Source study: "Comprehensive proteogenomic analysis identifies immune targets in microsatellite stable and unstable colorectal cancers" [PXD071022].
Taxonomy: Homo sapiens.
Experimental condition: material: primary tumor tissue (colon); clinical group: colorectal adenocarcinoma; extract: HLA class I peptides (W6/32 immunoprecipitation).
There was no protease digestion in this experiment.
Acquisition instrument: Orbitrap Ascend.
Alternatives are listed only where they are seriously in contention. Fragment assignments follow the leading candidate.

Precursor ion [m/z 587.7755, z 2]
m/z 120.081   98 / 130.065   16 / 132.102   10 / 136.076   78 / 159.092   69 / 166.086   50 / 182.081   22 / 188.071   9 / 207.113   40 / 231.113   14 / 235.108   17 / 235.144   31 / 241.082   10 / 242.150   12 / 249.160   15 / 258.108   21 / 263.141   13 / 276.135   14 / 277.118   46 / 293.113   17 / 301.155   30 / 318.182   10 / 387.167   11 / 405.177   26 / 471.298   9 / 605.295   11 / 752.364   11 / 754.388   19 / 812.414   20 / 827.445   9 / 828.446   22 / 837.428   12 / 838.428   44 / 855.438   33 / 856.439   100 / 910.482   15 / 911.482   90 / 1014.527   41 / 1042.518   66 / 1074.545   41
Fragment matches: immonium F (120.081), immonium Y (136.076), y1 (166.086), a2 (207.113), b2 (235.108), y2-H2O (277.118), y3-H2O (405.177), b5 (605.295), b6 (752.364)
Best candidate: AYIQEFQEF
Match confidence: high, 99%
Chemical formula: C56H75N11O17; Precursor mass error: +1.9 ppm; Share of listed intensity explained: 31%; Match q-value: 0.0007; Measured neutral mass: 1173.536 Da